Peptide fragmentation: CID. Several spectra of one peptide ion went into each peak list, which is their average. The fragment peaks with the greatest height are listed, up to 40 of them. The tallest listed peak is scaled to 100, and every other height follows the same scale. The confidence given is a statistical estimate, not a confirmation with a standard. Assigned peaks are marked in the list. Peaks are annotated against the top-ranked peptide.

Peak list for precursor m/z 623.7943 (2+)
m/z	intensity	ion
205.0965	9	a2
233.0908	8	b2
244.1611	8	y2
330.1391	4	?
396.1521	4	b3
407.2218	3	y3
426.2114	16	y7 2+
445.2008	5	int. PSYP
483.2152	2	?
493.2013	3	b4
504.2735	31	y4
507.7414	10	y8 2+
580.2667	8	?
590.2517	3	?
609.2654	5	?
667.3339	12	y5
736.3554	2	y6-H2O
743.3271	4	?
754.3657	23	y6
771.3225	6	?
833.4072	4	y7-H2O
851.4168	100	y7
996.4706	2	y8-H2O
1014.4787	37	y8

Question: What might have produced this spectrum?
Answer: TMYPSYPYPK [99%]

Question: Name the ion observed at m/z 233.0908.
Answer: m/z 233.0908 = b2; the first 2 residues (TM), charge 1+.